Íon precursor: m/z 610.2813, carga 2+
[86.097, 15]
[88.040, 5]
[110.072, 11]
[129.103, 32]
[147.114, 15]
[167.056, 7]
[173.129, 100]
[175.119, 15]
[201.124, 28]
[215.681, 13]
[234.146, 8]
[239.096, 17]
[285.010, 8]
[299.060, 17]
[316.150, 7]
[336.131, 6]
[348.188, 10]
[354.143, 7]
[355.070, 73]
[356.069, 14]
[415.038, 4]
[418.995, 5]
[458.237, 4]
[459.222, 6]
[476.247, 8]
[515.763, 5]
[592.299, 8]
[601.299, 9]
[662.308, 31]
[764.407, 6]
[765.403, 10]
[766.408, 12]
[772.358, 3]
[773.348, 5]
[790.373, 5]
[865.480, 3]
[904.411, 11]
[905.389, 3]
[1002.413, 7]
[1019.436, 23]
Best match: SLDNQGEQNSK (prob. 99%)
Molecular formula: C47H78N16O22
Calculated mass: 1218.5477 Da
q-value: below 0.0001
Neutral mass: 1218.548 Da
Matched peaks: 147.114 = y1, 234.146 = y2, 348.188 = y3, 476.247 = y4, 662.308 = y6, 790.373 = y7, 904.411 = y8, 1019.436 = y9, 201.124 = b2, 316.150 = b3, 129.103 = y1-H2O, 458.237 = y4-H2O, 459.222 = y4-NH3, 772.358 = y7-H2O, 773.348 = y7-NH3, 1002.413 = y9-NH3, 173.129 = a2, 86.097 = imm(L/I), 88.040 = imm(D)

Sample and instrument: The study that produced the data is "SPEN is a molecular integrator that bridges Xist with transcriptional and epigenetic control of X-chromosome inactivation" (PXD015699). In terms of species, the sample is from Mus musculus. Conditions of this sample: material: nuclear extract; extract: GFP-trap immunoprecipitate. Proteins were digested with trypsin. Fragmentation: HCD; instrument: Q Exactive HF-X.